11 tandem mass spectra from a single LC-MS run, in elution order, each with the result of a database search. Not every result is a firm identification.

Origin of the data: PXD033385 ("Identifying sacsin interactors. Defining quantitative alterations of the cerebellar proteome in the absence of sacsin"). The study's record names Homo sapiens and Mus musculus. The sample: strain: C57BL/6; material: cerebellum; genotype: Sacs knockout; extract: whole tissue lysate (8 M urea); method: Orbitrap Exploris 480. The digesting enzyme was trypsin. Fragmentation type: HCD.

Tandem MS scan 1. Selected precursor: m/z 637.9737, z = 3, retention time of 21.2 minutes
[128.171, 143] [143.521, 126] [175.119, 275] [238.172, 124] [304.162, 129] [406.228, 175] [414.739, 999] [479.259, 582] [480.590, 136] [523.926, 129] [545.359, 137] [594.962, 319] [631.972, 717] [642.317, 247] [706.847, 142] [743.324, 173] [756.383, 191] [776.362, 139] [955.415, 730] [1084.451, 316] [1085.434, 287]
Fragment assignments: 175.119 y1+; 414.739 y7++; 479.259 y8++; 642.317 y11++; 706.847 y12++; 756.383 y13++; 594.962 y15+++; 743.324 b6+; 955.415 b8+; 1084.451 b9+; 406.228 y7-NH3++; 631.972 prec-H2O+++
Ranked matches:
1) ERDVENPDEPREGITR, 90%
Mods: none | Mass error: -4.7 ppm | Explained intensity: 78% | Protein match: RAB3 GTPase activating protein subunit 2 (Rab3gap2, E9QKE4) | Protein's organism: Mus musculus | Neutral mass: 1910.899 Da | Stretches of unproven order: R2-D3, P7-D8, P10-T15

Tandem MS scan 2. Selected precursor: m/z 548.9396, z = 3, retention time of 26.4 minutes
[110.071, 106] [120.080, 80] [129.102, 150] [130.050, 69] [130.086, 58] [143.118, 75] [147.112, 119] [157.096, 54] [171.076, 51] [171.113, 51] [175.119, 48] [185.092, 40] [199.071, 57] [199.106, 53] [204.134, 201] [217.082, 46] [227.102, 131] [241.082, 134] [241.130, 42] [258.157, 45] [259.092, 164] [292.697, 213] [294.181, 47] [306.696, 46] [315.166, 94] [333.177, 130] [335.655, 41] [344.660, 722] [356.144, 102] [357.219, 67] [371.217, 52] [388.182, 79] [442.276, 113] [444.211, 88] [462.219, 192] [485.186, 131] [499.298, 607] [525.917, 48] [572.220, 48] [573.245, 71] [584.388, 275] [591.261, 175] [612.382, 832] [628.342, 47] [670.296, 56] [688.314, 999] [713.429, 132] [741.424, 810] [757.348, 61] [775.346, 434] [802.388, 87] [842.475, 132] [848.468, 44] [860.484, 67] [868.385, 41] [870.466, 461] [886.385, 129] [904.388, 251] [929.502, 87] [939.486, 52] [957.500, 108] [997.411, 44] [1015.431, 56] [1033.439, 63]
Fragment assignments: 147.112 y1+; 204.134 y2+; 333.177 y3+; 462.219 y4+; 591.261 y5+; 688.314 y6+; 344.660 y6++; 775.346 y7+; 904.388 y8+; 1033.439 y9+; 258.157 b2+; 442.276 b4+; 499.298 b5+; 612.382 b6+; 306.696 b6++; 741.424 b7+; 371.217 b7++; 870.466 b8+; 957.500 b9+; 129.102 y1-H2O+; 130.086 y1-NH3+; 315.166 y3-H2O+; 444.211 y4-H2O+; 573.245 y5-H2O+; 335.655 y6-H2O++; 886.385 y8-H2O+; 241.130 b2-NH3+; 939.486 b9-H2O+; 584.388 a6+; 713.429 a7+; 842.475 a8+; 929.502 a9+; 143.118 internal LG-CO; 157.096 internal SP-CO; 171.113 internal LG; 185.092 internal SP; 199.071 internal ES-H2O; 199.106 internal PE-CO; 217.082 internal ES; 227.102 internal PE; 241.082 internal EE-H2O; 259.092 internal EE; 356.144 internal PEE; 485.186 internal PEEE
Ranked matches:
1) TRALGLEESPEEEGK, 99%
Mods: none | Mass error: -2.0 ppm | Explained intensity: 87% | Protein match: Microtubule-associated protein 1A (Map1a, Q9QYR6) | Protein's organism: Mus musculus | Neutral mass: 1643.797 Da | Stretches of unproven order: T1-R2, A3-L4

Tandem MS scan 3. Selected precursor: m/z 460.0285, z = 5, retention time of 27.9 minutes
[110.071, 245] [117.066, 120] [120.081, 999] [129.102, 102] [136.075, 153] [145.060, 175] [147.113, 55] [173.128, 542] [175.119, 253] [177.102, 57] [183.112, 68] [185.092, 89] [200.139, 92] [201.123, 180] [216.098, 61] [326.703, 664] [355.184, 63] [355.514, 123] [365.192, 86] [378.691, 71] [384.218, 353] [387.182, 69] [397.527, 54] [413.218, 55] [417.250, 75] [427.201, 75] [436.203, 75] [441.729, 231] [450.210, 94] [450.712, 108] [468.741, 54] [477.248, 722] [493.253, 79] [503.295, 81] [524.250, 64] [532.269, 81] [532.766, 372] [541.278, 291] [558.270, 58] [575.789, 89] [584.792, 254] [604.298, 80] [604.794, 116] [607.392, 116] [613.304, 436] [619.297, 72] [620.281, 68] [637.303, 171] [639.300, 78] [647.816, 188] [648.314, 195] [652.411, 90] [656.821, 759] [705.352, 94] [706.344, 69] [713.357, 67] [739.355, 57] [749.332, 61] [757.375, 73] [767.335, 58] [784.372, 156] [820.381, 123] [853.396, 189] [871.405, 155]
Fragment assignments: 175.119 y1+; 326.703 y5++; 384.218 y6++; 441.729 y7++; 477.248 y8++; 541.278 y9++; 584.792 y10++; 613.304 y11++; 656.821 y12++; 713.357 y13++; 365.192 b3+; 493.253 b4+; 637.303 b6+; 784.372 b7+; 871.405 b8+; 436.203 b8++; 468.741 y8-NH3++; 532.269 y9-H2O++; 532.766 y9-NH3++; 575.789 y10-H2O++; 604.298 y11-H2O++; 604.794 y11-NH3++; 647.816 y12-H2O++; 648.314 y12-NH3++; 619.297 b6-H2O+; 620.281 b6-NH3+; 853.396 b8-H2O+; 427.201 b8-H2O++; 200.139 a2+; 117.066 internal SG-CO; 145.060 internal SG; 173.128 internal SL-CO; 183.112 internal SL-H2O; 201.123 internal SL; 216.098 internal QS; 110.071 Imm-H; 120.081 Imm-F
Ranked matches:
1) NLHQSGFSLSGSQADDHIARR, 99%
Mods: none | Mass error: -1.9 ppm | Explained intensity: 80% | Neutral mass: 2295.106 Da | Stretches of unproven order: N1-H3, S5-G6, H17-R20

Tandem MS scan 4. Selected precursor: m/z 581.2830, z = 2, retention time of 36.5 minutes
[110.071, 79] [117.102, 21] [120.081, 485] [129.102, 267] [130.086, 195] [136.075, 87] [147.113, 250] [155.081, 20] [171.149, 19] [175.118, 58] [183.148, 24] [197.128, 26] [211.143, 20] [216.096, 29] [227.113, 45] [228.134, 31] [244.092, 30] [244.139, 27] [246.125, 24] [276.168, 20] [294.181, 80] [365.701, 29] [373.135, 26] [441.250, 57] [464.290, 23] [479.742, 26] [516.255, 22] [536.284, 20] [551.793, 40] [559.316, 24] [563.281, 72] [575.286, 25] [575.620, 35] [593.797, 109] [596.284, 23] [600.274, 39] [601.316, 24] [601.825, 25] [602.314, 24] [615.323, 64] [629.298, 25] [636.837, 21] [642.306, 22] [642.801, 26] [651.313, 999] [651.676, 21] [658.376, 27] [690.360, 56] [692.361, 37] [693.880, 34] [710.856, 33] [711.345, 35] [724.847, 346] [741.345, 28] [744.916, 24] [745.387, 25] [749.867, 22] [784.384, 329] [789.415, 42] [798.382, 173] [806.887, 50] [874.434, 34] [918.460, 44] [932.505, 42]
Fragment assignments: 175.118 y1+; 559.316 y5+; 690.360 y6+; 789.415 y7+; 918.460 y8+; 244.092 b2+; 373.135 b3+; 216.096 a2+
Ranked matches:
1) NEEVMEAALR, 90%
Mods: none | Mass error: +1.6 ppm | Explained intensity: 6% | Protein match: Diacylglycerol kinase theta (Dgkq, Q6P5E8) | Protein's organism: Mus musculus | Neutral mass: 1160.551 Da | Stretches of unproven order: N1-E2, E6-L9

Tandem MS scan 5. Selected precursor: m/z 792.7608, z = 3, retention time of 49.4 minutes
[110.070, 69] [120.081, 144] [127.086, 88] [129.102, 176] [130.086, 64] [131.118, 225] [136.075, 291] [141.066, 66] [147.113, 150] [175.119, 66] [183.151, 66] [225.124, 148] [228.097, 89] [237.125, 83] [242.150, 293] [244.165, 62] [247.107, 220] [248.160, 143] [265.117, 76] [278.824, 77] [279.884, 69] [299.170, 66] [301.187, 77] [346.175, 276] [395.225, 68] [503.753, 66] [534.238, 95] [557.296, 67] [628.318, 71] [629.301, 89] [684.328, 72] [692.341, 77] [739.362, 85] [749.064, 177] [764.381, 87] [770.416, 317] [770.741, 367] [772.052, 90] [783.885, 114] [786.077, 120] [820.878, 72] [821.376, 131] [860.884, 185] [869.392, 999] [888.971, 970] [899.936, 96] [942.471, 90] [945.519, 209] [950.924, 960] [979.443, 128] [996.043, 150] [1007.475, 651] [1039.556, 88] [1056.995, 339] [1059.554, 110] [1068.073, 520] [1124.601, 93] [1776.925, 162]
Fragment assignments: 147.113 y1+; 248.160 y2+; 395.225 y3+; 1776.925 y15+; 888.971 y15++; 945.519 y16++; 996.043 y17++; 1039.556 y18++; 1068.073 y19++; 242.150 b2+; 299.170 b3+; 129.102 y1-H2O+; 130.086 y1-NH3+; 1059.554 y19-NH3++; 225.124 b2-NH3+; 120.081 Imm-F; 136.075 Imm-Y
Ranked matches:
1) IQGSTIPINQARPNYNLTFTK, 90%
Mods: none | Mass error: +0.3 ppm | Explained intensity: 34% | Protein match: Mitochondrial 10-formyltetrahydrofolate dehydrogenase (Aldh1l2, Q8K009) | Protein's organism: Mus musculus | Neutral mass: 2375.261 Da | Stretches of unproven order: I1-Q2, P7-T18

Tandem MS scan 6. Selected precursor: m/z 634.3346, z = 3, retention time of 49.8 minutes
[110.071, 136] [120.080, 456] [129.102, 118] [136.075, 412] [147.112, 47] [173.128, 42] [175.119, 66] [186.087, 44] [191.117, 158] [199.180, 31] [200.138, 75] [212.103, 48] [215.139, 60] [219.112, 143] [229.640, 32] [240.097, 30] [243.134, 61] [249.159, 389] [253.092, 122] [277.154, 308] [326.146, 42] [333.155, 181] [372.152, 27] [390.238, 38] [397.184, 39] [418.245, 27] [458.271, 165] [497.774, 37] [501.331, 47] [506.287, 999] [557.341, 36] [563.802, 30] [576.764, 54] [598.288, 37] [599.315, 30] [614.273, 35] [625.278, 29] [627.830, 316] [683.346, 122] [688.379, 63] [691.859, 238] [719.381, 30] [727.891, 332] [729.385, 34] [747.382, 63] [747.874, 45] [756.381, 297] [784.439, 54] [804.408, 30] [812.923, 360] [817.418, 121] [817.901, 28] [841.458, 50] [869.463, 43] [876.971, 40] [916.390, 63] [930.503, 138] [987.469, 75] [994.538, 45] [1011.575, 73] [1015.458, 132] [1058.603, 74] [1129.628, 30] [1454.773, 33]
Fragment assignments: 175.119 y1+; 1011.575 y9+; 506.287 y9++; 563.802 y10++; 599.315 y11++; 627.830 y12++; 691.859 y13++; 756.381 y14++; 812.923 y15++; 869.463 y16++; 277.154 b2+; 390.238 b3+; 987.469 b9+; 994.538 y9-NH3+; 497.774 y9-NH3++; 683.346 y13-NH3++; 747.382 y14-H2O++; 747.874 y14-NH3++; 804.408 y15-NH3++; 249.159 a2+; 186.087 internal QG; 212.103 internal PN; 215.139 internal LE-CO; 243.134 internal LE; 372.152 internal QGAD; 136.075 Imm-Y
Ranked matches:
1) YLLEQGADPNIADRLGR, 99%
Mods: none | Mass error: +0.9 ppm | Explained intensity: 56% | Neutral mass: 1899.982 Da | Stretches of unproven order: N10-G16

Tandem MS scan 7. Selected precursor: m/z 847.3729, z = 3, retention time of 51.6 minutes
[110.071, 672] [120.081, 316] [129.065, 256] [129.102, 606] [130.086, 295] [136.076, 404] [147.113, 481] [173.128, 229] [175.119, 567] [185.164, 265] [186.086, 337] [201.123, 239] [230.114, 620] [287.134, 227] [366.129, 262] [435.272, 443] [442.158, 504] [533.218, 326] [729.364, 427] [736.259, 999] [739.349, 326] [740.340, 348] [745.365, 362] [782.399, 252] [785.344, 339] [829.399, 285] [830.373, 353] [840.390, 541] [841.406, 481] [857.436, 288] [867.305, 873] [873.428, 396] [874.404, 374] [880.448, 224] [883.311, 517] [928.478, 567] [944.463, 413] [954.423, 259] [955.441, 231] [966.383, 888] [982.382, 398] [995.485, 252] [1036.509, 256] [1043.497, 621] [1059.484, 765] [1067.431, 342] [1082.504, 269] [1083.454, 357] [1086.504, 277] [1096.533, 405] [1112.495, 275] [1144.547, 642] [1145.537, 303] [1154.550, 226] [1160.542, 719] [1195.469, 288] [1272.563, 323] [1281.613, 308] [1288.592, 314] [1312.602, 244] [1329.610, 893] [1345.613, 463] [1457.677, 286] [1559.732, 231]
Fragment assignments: 175.119 y1+; 435.272 y3+; 857.436 y6+; 928.478 y7+; 1043.497 y8+; 1144.547 y9+; 1329.610 y11+; 1457.677 y12+; 829.399 y14++; 883.311 b7+; 442.158 b7++; 982.382 b8+; 1312.602 y11-NH3+; 533.218 b9-H2O++; 287.134 internal TQG; 120.081 Imm-F; 136.076 Imm-Y
Ranked matches:
1) M(ox)RDM(ox)GEMVTQGQTDAQYMFLR, 25%
2) MRDM(ox)GEM(ox)VTQGQTDAQYMFLR, 25%
3) M(ox)RDMGEM(ox)VTQGQTDAQYMFLR, 25%
4) MRDMGEM(ox)VTQGQTDAQYM(ox)FLR, 10%
The doubt is over which residue is modified.
Neutral mass: 2539.097 Da

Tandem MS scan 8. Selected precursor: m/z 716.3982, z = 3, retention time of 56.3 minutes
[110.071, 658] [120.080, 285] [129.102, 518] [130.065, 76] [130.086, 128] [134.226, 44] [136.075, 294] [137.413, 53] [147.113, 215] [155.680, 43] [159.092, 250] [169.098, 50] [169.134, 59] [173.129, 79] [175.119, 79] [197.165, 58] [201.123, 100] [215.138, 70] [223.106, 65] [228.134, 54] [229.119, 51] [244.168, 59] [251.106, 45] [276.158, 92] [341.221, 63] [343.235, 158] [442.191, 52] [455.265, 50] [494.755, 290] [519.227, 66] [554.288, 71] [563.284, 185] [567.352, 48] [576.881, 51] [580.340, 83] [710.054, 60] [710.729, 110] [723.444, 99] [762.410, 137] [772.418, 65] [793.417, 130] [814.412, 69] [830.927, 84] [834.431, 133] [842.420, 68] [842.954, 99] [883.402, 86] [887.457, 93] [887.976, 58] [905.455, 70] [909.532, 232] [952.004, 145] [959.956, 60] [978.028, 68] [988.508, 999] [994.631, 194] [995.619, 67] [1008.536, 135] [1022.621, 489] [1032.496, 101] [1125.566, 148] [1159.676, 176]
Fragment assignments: 175.119 y1+; 762.410 y7+; 988.508 y9+; 494.755 y9++; 1125.566 y10+; 563.284 y10++; 723.444 b7+; 909.532 b8+; 455.265 b8++; 1022.621 b9+; 1159.676 b10+; 580.340 b10++; 554.288 y10-H2O++; 978.028 b18-H2O++; 710.729 prec-NH3+++; 173.129 internal LS-CO; 201.123 internal LS; 442.191 internal PESQ; 110.071 Imm-H; 159.092 Imm-W
Ranked matches:
1) GRIPVLSWIHPESQATVTR, 90%
Mods: none | Mass error: +3.7 ppm | Explained intensity: 50% | Protein match: Phosphatidylinositol-3,5-bisphosphate 3-phosphatase MTMR2 (Mtmr2, Q9Z2D1) | Protein's organism: Mus musculus | Neutral mass: 2146.173 Da | Stretches of unproven order: G1-S7, P11-E12, S13-T18

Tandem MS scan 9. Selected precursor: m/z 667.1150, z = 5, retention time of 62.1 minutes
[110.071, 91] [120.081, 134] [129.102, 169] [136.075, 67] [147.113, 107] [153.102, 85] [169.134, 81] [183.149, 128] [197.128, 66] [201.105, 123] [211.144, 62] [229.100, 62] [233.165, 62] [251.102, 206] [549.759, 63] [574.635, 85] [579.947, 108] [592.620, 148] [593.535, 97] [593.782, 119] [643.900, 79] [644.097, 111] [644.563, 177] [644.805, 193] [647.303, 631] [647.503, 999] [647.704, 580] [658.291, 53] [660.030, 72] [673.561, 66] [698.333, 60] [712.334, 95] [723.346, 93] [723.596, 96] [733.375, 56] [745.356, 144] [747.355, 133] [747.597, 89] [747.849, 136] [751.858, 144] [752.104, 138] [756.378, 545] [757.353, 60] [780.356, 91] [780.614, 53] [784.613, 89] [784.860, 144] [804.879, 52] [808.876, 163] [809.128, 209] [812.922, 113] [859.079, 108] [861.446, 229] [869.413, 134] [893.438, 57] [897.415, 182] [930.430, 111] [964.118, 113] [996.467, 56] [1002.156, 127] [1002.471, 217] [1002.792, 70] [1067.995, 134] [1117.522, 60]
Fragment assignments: 147.113 y1+; 592.620 y14+++; 1067.995 y17++; 712.334 y17+++; 1117.522 y18++; 745.356 y18+++; 859.079 y21+++; 897.415 y22+++; 930.430 y23+++; 964.118 y24+++; 647.303 y27^5; 197.128 b2+; 757.353 b7+; 549.759 b10++; 129.102 y1-H2O+; 169.134 a2+; 110.071 Imm-H; 120.081 Imm-F; 647.503 y27^5 isotope; 647.704 y27^5 2nd isotope
Ranked matches:
1) VPMNTVDFGHVTEEWRDLQSAEKEEQEK, 90%
Mods: none | Mass error: -2.3 ppm | Explained intensity: 44% | Neutral mass: 3330.539 Da | Stretches of unproven order: M3-N4, F8-H10, T12-E14, W15-E27

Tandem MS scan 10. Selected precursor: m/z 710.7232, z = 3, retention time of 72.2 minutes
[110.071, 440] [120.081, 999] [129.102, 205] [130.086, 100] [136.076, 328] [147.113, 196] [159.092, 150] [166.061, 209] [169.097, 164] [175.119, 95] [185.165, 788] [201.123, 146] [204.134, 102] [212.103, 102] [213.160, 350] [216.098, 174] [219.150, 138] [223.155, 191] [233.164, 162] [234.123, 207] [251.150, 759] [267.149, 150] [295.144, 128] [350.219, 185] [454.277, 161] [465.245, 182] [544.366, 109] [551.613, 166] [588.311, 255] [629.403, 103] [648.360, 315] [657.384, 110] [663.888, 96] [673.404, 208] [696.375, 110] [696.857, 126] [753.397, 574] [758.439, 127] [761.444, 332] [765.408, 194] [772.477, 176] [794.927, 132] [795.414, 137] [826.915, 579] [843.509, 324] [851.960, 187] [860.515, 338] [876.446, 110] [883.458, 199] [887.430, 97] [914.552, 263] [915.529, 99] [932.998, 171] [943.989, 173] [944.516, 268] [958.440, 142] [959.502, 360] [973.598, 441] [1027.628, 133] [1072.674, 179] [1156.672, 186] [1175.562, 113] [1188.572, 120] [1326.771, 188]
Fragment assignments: 147.113 y1+; 544.366 y5+; 673.404 y6+; 772.477 y7+; 843.509 y8+; 914.552 y9+; 1027.628 y10+; 1156.672 y11+; 1326.771 y13+; 663.888 y13++; 851.960 y16++; 959.502 y18++; 213.160 b2+; 129.102 y1-H2O+; 130.086 y1-NH3+; 185.165 a2+; 120.081 Imm-F
Ranked matches:
1) LVSQDNFGLELAAVEAAVRK, 99%
Mods: none | Mass error: -0.1 ppm | Explained intensity: 33% | Neutral mass: 2129.148 Da | Stretches of unproven order: L1-V2, S3-Q4, D5-F7, G8-L9, A16-R19

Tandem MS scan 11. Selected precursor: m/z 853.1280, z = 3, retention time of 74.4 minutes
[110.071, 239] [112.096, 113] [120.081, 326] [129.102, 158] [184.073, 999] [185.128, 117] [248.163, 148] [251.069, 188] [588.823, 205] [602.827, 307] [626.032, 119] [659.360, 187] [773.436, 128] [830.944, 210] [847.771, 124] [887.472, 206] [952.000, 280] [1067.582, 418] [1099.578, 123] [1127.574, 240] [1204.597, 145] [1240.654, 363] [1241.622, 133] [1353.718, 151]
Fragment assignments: 248.163 y2+; 1127.574 y9+; 1240.654 y10+; 1353.718 y11+; 1067.582 b9+; 602.827 b10++; 659.360 b11++; 773.436 b13++; 830.944 b14++; 887.472 b15++; 952.000 b16++; 129.102 y1-H2O+; 110.071 Imm-H; 120.081 Imm-F
Ranked matches:
1) IDRDVQILNHILDDIEFFITK, 90%
Mods: none | Mass error: +1.3 ppm | Explained intensity: 60% | Neutral mass: 2556.362 Da | Stretches of unproven order: I1-N9, F17-I19, T20-K21